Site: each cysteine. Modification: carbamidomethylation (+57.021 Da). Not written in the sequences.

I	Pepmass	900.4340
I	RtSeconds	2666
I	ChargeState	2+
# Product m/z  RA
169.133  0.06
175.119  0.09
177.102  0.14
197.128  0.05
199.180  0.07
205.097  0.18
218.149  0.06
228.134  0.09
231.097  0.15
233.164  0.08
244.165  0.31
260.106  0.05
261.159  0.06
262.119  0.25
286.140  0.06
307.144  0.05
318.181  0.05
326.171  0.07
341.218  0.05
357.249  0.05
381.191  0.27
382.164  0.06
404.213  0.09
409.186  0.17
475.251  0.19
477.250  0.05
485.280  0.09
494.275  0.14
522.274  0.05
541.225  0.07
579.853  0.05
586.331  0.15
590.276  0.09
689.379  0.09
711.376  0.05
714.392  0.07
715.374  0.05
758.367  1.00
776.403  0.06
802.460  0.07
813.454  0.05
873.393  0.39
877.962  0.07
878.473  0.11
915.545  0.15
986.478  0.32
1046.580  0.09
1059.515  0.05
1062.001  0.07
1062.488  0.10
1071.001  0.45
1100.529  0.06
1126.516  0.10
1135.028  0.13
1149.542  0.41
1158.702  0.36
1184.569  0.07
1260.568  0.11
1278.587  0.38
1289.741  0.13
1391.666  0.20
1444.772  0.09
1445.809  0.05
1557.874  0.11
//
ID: GFGFIQ[Deamidated]YLDPADAGEAK - good
Explained intensity: 53%
Bonds covered: 12 of 16
Observed mass: 1798.853 Da
Fragment matches:
a2: 177.10
b2: 205.10
y2: 218.15
FI-CO internal: 233.16
FI internal: 261.16
b3: 262.12
GFI internal: 318.18
LDP internal: 326.17
a4: 381.19
y4: 404.21
b4: 409.19
y5: 475.25
a5: 494.28
b5: 522.27
PADAGE internal: 541.23
y6: 590.28
y8: 758.37
y9: 873.39
y10: 986.48
y11: 1149.54
y12-H2O: 1260.57
y12: 1278.59
y13: 1391.67

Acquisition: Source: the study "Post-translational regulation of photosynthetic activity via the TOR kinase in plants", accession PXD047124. The sample was obtained from Nicotiana benthamiana. Experimental condition: material: leaf; treatment: vehicle (DMSO). The proteins were cleaved with trypsin. The instrument in this experiment was Q Exactive; ions were fragmented by HCD.